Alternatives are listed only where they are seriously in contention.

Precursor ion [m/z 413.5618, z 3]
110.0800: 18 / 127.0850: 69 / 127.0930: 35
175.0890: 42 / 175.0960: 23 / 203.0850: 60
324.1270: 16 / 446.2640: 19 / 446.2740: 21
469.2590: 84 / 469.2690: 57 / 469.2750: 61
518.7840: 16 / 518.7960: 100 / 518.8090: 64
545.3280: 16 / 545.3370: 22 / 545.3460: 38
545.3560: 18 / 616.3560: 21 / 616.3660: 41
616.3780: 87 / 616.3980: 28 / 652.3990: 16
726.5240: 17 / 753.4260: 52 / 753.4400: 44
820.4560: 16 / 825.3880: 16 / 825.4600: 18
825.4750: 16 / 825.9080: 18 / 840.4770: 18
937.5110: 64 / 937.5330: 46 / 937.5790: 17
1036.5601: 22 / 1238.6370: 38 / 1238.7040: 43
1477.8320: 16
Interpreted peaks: y(10)²⁺ 518.7960, y(6) 616.3780, y(9) 937.5110, b(2) 203.0850, y(9)²⁺ 469.2690, y(7) 753.4400, a(2) 175.0890, y(10) 1036.5601, y(5) 545.3370, y(4) 446.2740, y(8) 840.4770
First choice: AMVPSHAVVART [very strong]
Mods: none | Chemical formula: C53H91N17O15S | Theoretical neutral mass: 1237.6601 Da | Organism: Bos taurus | Precursor neutral mass: 1237.664 Da | Residues the ladder does not order: A1-M2, V9-T12

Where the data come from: The sample comes from Homo sapiens. The sample: run type: fraction series; strain: IHW09043; material: HLA-homozygous B lymphoblastoid cells; medium: RPMI with 15% fetal bovine serum and sodium pyruvate; extract: HLA-DQ-bound peptides (SPVL3 antibody affinity eluate); fraction: RP-HPLC fraction 17. These are peptides measured without any protease digest. Note that the instrument was TripleTOF 5600.